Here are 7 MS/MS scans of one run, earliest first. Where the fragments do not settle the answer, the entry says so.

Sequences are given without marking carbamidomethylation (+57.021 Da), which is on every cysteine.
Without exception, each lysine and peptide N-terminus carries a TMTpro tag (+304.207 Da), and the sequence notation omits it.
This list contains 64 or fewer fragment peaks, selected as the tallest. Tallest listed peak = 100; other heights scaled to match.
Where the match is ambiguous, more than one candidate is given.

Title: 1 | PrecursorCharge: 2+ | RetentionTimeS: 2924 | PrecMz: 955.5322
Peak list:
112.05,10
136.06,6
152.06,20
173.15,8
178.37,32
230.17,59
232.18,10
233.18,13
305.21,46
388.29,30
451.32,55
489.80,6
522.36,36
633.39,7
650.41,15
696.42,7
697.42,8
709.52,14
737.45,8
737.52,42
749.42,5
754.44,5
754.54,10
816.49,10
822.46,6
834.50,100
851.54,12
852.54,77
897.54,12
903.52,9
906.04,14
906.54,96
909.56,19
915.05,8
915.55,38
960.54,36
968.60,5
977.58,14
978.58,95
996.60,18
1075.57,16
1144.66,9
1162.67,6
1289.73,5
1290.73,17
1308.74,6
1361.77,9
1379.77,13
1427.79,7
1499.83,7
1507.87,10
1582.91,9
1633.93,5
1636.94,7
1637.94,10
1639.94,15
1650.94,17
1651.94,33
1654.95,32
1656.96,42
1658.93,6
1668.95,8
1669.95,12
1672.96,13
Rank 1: KDGS(ph)PSQAK
Confidence: 0.99
Modifications: phosphorylation on S4
Intensity explained: 54%
Backbone bonds with an ion: 8 of 8
From protein: Ribosome-binding protein 1 (Rrbp1, Q99PL5)
Organism: Mus musculus
Observed mass: 1909.050 Da
Peak annotations: intact tag 305.21 | y(1) 451.32 | b(4)-98^2+ 489.80 | y(2) 522.36 | y(3)-17 633.39 | y(3) 650.41 | a(1) 709.52 | y(4) 737.45 | b(1) 737.52 | y(5)-18 816.49 | y(5) 834.50 | b(2) 852.54 | y(6)-98 903.52 | parent-98^2+ 906.54 | b(3) 909.56 | y(7)-98 960.54 | b(4)-98 978.58 | y(8)-98 1075.57 | b(6)-98 1162.67 | b(7)-98 1290.73 | b(8)-98 1361.77

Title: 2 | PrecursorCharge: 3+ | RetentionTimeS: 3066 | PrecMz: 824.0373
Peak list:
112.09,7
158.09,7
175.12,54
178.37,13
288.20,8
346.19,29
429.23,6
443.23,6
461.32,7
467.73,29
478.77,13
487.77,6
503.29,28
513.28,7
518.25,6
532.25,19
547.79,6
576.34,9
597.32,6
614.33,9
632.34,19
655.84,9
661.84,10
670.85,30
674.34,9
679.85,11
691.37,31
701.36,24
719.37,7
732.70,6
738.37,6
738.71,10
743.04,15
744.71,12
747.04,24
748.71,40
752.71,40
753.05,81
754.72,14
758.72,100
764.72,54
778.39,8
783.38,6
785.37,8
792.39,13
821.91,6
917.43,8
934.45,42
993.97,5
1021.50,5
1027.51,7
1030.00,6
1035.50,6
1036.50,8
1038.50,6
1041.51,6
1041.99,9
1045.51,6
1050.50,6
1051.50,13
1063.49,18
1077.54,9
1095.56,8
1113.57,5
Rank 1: RDDQDEVSS(ph)VRS(ph)EGGTIR
Confidence: 0.50
Lower-ranked matches: RDDQDEVS(ph)SVRS(ph)EGGTIR 0.35; RDDQDEVS(ph)S(ph)VRSEGGTIR 0.15
From protein: La ribonucleoprotein 1B (Larp1b, F6U5V1)
Organism: Mus musculus
Observed mass: 2469.090 Da
Peak annotations (top candidate): Imm-R-17 112.09 | y(1)-17 158.09 | y(1) 175.12 | y(2) 288.20 | b(3)^2+ 346.19 | y(8)-98^2+ 429.23 | b(1) 461.32 | b(5)^2+ 467.73 | y(9)-98^2+ 478.77 | y(5) 503.29 | b(6)^2+ 532.25 | b(2) 576.34 | y(6)-18 614.33 | y(6) 632.34 | b(3)-17 674.34 | b(3) 691.37 | y(7)-98 701.36 | b(5)-17 917.43 | b(5) 934.45 | a(6) 1035.50 | a(6) M+1 1036.50 | b(6) 1063.49

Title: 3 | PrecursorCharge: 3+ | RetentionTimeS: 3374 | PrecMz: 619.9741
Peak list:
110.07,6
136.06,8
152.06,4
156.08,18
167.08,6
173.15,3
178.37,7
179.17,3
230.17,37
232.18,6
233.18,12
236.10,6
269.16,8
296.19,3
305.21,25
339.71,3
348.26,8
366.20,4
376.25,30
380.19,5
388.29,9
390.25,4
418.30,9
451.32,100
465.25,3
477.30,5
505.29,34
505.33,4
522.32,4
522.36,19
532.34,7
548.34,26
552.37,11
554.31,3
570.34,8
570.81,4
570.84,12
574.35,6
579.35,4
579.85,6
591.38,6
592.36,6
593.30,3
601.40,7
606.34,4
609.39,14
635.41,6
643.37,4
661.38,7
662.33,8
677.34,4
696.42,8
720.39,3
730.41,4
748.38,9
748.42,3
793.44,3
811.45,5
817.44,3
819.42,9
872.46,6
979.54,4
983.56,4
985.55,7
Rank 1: LSSS(ph)SSNDSGTK
Confidence: 0.35
Lower-ranked matches: LSSSS(ph)SNDSGTK 0.30; LSSSSS(ph)NDSGTK 0.15; LSS(ph)SSSNDSGTK 0.10
From protein: AHNAK nucleoprotein (Ahnak, E9Q616)
Organism: Mus musculus
Observed mass: 1856.900 Da
Peak annotations (top candidate): y(3)-18^2+ 296.19 | intact tag 305.21 | y(4)-18^2+ 339.71 | b(1) 418.30 | y(1) 451.32 | b(2) 505.33 | y(2) 552.37 | b(3)-18 574.35 | y(3)-18 591.38 | b(3) 592.36 | y(3) 609.39 | b(4)-98 661.38 | y(4) 696.42 | b(5)-98 748.42 | y(5)-18 793.44 | y(5) 811.45

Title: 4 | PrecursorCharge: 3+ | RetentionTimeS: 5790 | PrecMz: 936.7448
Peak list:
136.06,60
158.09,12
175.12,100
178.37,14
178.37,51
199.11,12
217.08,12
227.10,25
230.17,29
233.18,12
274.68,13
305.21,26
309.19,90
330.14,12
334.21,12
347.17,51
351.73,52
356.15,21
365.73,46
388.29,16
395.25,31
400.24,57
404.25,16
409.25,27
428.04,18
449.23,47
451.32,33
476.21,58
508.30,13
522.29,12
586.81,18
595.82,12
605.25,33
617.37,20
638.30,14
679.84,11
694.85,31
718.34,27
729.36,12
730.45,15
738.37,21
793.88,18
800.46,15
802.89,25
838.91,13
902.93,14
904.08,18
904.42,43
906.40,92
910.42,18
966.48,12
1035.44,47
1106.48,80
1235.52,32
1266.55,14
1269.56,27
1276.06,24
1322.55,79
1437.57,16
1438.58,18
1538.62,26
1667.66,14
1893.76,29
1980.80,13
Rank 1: RSS(ph)LSPEETDSEAEGMLEEGDR
Confidence: 0.85
Lower-ranked matches: RS(ph)SLSPEETDSEAEGMLEEGDR 0.10
Modifications: phosphorylation on S3
Intensity explained: 68%
Backbone bonds with an ion: 16 of 21
From protein: RIKEN cDNA D630039A03 gene (D630039A03Rik, Q8K0M7)
Organism: Mus musculus
Observed mass: 2807.213 Da
Peak annotations (top candidate): y(1)-17 158.09 | y(1) 175.12 | int(PE-28) 199.11 | int(TD) 217.08 | int(PE) 227.10 | b(2)^2+ 274.68 | intact tag 305.21 | b(3)-98^2+ 309.19 | y(3)-17 330.14 | y(3) 347.17 | int(PEE) 356.15 | b(4)-98^2+ 365.73 | b(5)-98^2+ 409.25 | b(5)-18^2+ 449.23 | y(4) 476.21 | b(7)-98^2+ 522.29 | b(8)-98^2+ 586.81 | y(5) 605.25 | b(3)-98 617.37 | b(10)-98^2+ 694.85 | y(6) 718.34 | b(4)-98 730.45 | b(11)-98^2+ 738.37 | b(12)-98^2+ 802.89 | b(14)-98^2+ 902.93 | parent-98^3+ 904.08 | parent-98^3+ M+1 904.42 | y(8) 906.40 | y(9) 1035.44 | y(10) 1106.48 | y(11) 1235.52 | y(12) 1322.55 | y(13) 1437.57 | y(13) M+1 1438.58 | y(14) 1538.62 | y(15) 1667.66 | y(17) 1893.76 | y(18) 1980.80

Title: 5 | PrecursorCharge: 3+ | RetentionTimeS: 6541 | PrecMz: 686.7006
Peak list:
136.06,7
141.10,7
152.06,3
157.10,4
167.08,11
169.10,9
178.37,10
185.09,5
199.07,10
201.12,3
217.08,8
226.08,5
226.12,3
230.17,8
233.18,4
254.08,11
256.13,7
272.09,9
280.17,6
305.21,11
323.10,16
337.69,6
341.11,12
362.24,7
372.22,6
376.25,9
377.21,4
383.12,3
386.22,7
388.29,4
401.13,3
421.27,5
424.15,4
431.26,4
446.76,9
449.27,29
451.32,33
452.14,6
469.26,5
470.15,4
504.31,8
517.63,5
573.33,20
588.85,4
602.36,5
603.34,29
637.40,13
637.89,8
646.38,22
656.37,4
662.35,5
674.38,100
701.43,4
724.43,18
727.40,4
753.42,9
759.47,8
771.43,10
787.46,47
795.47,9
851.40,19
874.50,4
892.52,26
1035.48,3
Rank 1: AQS(ph)PTPSLPASWK
Confidence: 0.95
Modifications: phosphorylation on S3
Intensity explained: 28%
Backbone bonds with an ion: 7 of 12
From protein: Synaptopodin-2 (Synpo2, Q91YE8)
Organism: Mus musculus
Observed mass: 2057.080 Da
Peak annotations: int(PAS) 256.13 | intact tag 305.21 | b(1) 376.25 | y(5)^2+ 446.76 | y(1) 451.32 | b(2) 504.31 | b(3)-98 573.33 | y(2) 637.40 | y(3) 724.43 | b(5)-98 771.43 | y(4) 795.47 | b(5)-18 851.40 | y(5) 892.52 | b(7)-18 1035.48

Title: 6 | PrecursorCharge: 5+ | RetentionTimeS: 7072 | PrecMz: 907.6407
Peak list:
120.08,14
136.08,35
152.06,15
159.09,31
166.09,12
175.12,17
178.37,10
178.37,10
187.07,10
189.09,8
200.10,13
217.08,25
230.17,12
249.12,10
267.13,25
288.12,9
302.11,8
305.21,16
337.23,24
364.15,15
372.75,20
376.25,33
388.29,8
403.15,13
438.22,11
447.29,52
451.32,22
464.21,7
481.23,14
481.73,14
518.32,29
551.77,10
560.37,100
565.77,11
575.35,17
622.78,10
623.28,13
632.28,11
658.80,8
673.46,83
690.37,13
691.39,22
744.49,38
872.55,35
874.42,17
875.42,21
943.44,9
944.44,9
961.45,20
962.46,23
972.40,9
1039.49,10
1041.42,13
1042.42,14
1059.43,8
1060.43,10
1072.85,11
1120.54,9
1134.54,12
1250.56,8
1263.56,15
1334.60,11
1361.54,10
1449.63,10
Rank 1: AALLAQY(ph)ADVTDEEDEADKKDDAGASTANVSSDR
Confidence: 0.65
Lower-ranked matches: AALLAQYADVT(ph)DEEDEADKKDDAGASTANVSSDR 0.20
From protein: Coiled-coil domain-containing protein 43 (Ccdc43, Q9CR29)
Organism: Mus musculus
Observed mass: 4533.167 Da
Peak annotations (top candidate): Imm-Y 136.08 | y(1) 175.12 | int(AGA) 200.10 | intact tag 305.21 | b(1) 376.25 | b(2) 447.29 | y(4) 464.21 | b(3) 560.37 | b(4) 673.46 | b(5) 744.49 | b(6) 872.55 | y(13) 1250.56

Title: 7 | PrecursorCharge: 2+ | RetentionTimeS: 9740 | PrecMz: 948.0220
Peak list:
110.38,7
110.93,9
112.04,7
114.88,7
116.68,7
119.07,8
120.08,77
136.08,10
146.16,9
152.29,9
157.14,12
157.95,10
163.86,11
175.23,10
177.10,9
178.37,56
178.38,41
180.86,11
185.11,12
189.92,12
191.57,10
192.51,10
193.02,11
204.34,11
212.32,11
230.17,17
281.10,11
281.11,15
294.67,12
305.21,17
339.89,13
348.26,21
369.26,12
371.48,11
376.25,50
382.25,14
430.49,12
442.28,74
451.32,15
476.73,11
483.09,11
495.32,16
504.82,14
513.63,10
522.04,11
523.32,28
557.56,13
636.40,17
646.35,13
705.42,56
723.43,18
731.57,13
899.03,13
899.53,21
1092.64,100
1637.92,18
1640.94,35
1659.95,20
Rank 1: AFLS(ph)PPTLLEGPLR
Confidence: 0.90
Modifications: phosphorylation on S4
Intensity explained: 44%
Backbone bonds with an ion: 5 of 13
From protein: Melanoma inhibitory activity protein 2 (Mia2, Q91ZV0)
Organism: Mus musculus
Observed mass: 1894.029 Da
Peak annotations: Imm-F 120.08 | intact tag 305.21 | a(1) 348.26 | b(1) 376.25 | y(4) 442.28 | a(2) 495.32 | b(2) 523.32 | b(3) 636.40 | b(4)-98 705.42 | parent-98^2+ 899.03 | b(6)-98 899.53 | y(10) 1092.64

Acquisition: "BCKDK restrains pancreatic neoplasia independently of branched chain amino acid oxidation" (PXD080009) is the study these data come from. Origin (species): Mus musculus. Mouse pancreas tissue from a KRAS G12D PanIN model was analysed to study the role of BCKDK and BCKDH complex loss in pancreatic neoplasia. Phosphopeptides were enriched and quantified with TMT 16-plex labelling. The proteins had been digested by trypsin. Instrument: Orbitrap Fusion Lumos, HCD.